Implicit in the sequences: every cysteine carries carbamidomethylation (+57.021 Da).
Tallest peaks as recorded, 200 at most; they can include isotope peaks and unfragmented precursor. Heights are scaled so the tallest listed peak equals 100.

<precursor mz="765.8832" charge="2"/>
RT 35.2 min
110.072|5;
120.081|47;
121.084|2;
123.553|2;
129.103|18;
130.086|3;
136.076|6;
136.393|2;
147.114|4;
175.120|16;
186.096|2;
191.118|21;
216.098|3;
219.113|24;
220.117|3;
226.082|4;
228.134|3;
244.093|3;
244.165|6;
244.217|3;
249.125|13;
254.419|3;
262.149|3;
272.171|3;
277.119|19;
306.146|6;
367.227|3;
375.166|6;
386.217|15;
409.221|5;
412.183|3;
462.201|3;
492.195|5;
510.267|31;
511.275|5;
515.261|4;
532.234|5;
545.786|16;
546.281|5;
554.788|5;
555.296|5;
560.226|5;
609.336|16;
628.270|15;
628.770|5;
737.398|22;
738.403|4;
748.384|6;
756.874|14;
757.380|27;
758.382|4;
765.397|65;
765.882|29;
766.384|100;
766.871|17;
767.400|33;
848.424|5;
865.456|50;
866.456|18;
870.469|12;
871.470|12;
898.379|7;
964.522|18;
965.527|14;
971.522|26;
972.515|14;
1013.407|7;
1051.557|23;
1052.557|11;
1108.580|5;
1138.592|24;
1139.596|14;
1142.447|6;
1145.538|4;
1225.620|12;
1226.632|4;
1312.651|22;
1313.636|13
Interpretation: FASSSSVQQVTFSR
Probability correct: 0.99
Other contenders: none found
Chemical formula: C66H103N19O23
Monoisotopic mass: 1529.7474 Da
Error: +2.9 ppm
Bonds covered: 12 of 13
Source protein: Centrosome-associated protein ALMS1 (ALMS1, Q8TCU4)
Protein positions: 3244-3257
Order taken from the database: F1-A2
Fragment annotation: 175.12 = y1 +R | 262.15 = y2 +S | 409.22 = y3 +F | 510.27 = y4 +T | 609.34 = y5 +V | 737.40 = y6 +Q | 865.46 = y7 +Q | 964.52 = y8 +V | 1051.56 = y9 +S | 1138.59 = y10 +S | 1225.62 = y11 +S | 1312.65 = y12 +S | 219.11 = b2 +FA | 306.15 = b3 +S | 848.42 = y7-17 | 375.17 = b4-18 | 462.20 = b5-18 | 191.12 = a2 | 756.87 = precursor-18^2 | 765.88 = precursor^2 | 228.13 = internal VQ | 249.13 = internal TF | 120.08 = imm(F) | 121.08 = imm(F) M+1 | 220.12 = b2 M+1 | 511.28 = y4 M+1 | 738.40 = y6 M+1 | 866.46 = y7 M+1 | 965.53 = y8 M+1 | 1052.56 = y9 M+1 | 1139.60 = y10 M+1 | 1226.63 = y11 M+1

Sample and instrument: The sample was taken from Homo sapiens. Enzymatic digestion was performed using trypsin. The peptide ions were fragmented by HCD.